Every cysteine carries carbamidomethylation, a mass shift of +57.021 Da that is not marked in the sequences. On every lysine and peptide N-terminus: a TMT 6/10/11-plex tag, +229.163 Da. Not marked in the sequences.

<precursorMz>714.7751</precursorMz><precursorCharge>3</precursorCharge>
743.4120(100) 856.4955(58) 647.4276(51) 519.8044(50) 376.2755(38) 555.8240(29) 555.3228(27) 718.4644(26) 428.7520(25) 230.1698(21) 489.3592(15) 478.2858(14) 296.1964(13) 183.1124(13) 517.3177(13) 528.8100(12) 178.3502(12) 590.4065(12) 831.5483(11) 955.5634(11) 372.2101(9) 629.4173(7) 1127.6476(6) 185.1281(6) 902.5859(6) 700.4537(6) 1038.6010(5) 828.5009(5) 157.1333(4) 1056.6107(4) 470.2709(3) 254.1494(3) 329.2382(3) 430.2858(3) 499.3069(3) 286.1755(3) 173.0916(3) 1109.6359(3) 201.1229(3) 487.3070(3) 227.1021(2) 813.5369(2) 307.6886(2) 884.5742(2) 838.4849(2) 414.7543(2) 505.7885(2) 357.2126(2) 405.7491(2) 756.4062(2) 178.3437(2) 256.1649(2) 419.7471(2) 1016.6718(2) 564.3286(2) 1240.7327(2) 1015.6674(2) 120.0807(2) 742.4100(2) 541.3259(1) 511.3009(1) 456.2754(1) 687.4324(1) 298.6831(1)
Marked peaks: 743.4120 [b_5], 856.4955 [b_6], 647.4276 [y_4], 376.2755 [y_1], 718.4644 [y_5], 230.1698 [whole tag], 489.3592 [y_2], 183.1124 [int VT-H2O], 517.3177 [b_3], 590.4065 [y_3], 831.5483 [y_6], 955.5634 [b_7], 629.4173 [y_4-H2O], 1127.6476 [b_9], 185.1281 [int AL], 902.5859 [y_7], 700.4537 [y_12++], 1038.6010 [b_8-H2O], 828.5009 [a_6], 157.1333 [int AL-CO], 1056.6107 [b_8], 329.2382 [b_1], 430.2858 [b_2], 499.3069 [b_3-H2O], 286.1755 [int TAL], 173.0916 [int TA], 1109.6359 [b_9-H2O], 201.1229 [int VT], 227.1021 [int PE], 813.5369 [y_6-H2O], 884.5742 [y_7-H2O], 838.4849 [b_6-H2O], 357.2126 [int TALA], 256.1649 [int ALA], 1016.6718 [y_8 isotope], 1240.7327 [b_10], 1015.6674 [y_8]
Putative peptide: VTSPEIVTALAIAGTLK
P(correct): 99%
Modified residues: only the fixed ones | Calculated mass: 2141.3077 Da | Precursor error: -2.0 ppm | Intensity explained: 67% | Observed mass: 2141.303 Da | Specificity: one end was not made by the enzyme | Order taken from the database: P4-E5

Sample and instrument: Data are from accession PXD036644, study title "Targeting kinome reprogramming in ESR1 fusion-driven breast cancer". The study covers Homo sapiens and Mus musculus. Digestion of the proteins employed trypsin. Data were collected with HCD fragmentation on LTQ Orbitrap.